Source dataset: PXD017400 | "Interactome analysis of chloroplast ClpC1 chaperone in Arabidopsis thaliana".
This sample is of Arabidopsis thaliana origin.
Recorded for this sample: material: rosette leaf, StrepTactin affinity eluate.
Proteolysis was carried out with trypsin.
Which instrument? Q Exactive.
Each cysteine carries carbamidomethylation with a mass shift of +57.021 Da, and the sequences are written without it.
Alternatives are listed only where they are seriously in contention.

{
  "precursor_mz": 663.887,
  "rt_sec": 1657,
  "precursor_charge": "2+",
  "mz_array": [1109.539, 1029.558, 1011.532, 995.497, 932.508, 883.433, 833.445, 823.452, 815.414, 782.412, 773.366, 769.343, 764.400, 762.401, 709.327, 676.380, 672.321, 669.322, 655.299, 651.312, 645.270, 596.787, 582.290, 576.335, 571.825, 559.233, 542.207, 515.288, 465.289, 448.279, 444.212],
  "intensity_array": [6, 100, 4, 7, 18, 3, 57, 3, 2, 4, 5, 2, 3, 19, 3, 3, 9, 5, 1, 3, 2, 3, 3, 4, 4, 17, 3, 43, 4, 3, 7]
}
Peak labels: 448.279 [y4], 576.335 [y5], 762.401 [y7], 833.445 [y8], 932.508 [y9], 1029.558 [y10], 515.288 [y10²⁺], 571.825 [y11²⁺], 582.290 [internal PVAGEQ]
Ranking:
#1 LAIPVAGEQSITK: confident
Mods: none | Elemental formula: C59H103N15O19 | Cleavages seen: 7 of 12 | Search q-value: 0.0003 | Measured neutral mass: 1325.759 Da | Residues the ladder does not order: L1-A2, G7-E8, S10-K13